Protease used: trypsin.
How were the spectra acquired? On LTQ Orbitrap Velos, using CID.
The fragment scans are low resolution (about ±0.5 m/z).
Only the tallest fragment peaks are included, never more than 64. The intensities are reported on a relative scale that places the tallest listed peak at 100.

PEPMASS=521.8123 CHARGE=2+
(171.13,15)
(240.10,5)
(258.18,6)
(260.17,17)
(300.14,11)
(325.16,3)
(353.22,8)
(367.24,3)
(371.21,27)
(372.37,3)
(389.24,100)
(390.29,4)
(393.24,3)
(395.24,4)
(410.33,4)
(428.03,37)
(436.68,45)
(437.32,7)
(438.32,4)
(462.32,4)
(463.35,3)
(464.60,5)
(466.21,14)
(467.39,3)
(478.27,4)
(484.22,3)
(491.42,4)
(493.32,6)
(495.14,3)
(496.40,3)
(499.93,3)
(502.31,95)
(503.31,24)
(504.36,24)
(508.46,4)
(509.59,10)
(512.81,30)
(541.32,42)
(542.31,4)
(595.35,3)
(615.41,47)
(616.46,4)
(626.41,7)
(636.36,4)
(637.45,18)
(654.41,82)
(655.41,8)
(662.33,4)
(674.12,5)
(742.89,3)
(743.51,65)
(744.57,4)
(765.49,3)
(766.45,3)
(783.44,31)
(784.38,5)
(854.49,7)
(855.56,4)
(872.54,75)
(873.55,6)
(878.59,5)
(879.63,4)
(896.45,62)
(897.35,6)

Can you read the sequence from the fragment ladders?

The precursor, m/z 521.8123 with charge state 2+, has neutral mass 1041.610 Da.

y ladder as read from the C-terminus, with water plus a proton (19.018) as the base:
y2 260.17: +241.15 = possibly K/Q + L/I
y3 389.24: +129.07 = E
y4 502.31: +113.07 = L/I
y5 615.41: +113.10 = L/I
y6 743.51: +128.10 = K/Q
y7 872.54: +129.03 = E
Difference between MH+ and the last y ion: 170.08 = possibly A + V, or G + L/I

Series: b; read from: N-terminus; start: a proton (1.007):
b2 171.13: +170.12 = possibly A + V, or G + L/I
b3 300.14: +129.01 = E
b5 541.32: +241.18 = possibly K/Q + L/I
b6 654.41: +113.09 = L/I
b7 783.44: +129.03 = E
b8 896.45: +113.01 = L/I
From the last b ion up to MH+ less water: 128.16 = K/Q

Reading, N- to C-terminus: <170.12>E(K/Q)LLEL(K/Q) (unresolved stretches are given as masses). Leu and Ile weigh the same, so both are written L.

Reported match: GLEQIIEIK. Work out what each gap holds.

GL weighs 170.106, for the gap of 170.12.
The whole peptide comes to 1041.607 Da, against 1041.610 measured.

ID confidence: almost certain
Explained peaks:
- 260.17: y2
- 389.24: y3
- 502.31: y4
- 615.41: y5
- 743.51: y6
- 872.54: y7
- 436.68: y7 2+
- 493.32: y8 2+
- 171.13: b2
- 300.14: b3
- 541.32: b5
- 654.41: b6
- 783.44: b7
- 896.45: b8
- 371.21: y3-H2O
- 854.49: y7-H2O
- 636.36: b6-H2O
- 637.45: b6-NH3
- 765.49: b7-H2O
- 878.59: b8-H2O
- 626.41: a6
- 512.81: precursor-H2O 2+
- 390.29: y3 M+1
- 503.31: y4 M+1
- 542.31: b5 M+1
- 616.46: y5 M+1
- 655.41: b6 M+1
- 744.57: y6 M+1
- 784.38: b7 M+1
- 873.55: y7 M+1
- 897.35: b8 M+1